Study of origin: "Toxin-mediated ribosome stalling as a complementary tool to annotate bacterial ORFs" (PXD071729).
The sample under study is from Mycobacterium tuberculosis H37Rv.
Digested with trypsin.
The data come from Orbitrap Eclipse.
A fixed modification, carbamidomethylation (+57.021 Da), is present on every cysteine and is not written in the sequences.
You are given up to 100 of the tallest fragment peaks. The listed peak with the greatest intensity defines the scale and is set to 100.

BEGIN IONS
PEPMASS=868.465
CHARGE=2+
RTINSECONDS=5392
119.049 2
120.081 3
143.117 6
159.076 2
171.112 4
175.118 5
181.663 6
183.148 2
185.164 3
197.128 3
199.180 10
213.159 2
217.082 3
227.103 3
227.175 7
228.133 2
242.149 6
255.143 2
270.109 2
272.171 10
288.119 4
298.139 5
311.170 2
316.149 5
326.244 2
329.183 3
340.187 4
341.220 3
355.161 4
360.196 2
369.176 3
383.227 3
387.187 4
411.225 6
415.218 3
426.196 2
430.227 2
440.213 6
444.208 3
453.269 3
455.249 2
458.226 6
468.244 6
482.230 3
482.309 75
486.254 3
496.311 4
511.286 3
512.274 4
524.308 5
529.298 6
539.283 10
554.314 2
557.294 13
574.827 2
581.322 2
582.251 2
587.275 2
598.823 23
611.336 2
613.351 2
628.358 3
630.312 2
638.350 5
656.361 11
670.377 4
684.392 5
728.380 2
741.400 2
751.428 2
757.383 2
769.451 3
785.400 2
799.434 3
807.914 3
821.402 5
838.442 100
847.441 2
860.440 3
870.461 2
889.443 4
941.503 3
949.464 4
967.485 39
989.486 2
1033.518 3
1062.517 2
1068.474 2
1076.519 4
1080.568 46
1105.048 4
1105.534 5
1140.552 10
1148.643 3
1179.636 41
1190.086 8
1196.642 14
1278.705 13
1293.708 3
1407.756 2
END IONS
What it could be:
1) GLASEVVLEPGSDPIPR - 0.99
PTMs: none
Elemental formula: C76H126N20O26
Cleavages seen: 12 of 16
Neutral mass: 1734.915 Da
Identified fragments: 175.118 y(1) | 272.171 y(2) | 482.309 y(4) | 741.400 y(7) | 838.442 y(8) | 967.485 y(9) | 1080.568 y(10) | 1179.636 y(11) | 1278.705 y(12) | 1407.756 y(13) | 171.112 b(2) | 242.149 b(3) | 329.183 b(4) | 458.226 b(5) | 557.294 b(6) | 656.361 b(7) | 769.451 b(8) | 255.143 y(2)-NH3 | 949.464 y(9)-H2O | 581.322 y(11)-H2O^2 | 311.170 b(4)-H2O | 440.213 b(5)-H2O | 539.283 b(6)-H2O | 638.350 b(7)-H2O | 751.428 b(8)-H2O | 143.117 a(2) | 430.227 a(5) | 529.298 a(6) | 159.076 int. AS | 185.164 int. VL-CO | 213.159 int. VL | 217.082 int. SE | 227.103 int. EP | 270.109 int. ASE-H2O | 288.119 int. ASE | 298.139 int. SEV-H2O | 316.149 int. SEV | 340.187 int. LEP | 387.187 int. ASEV | 415.218 int. SEVV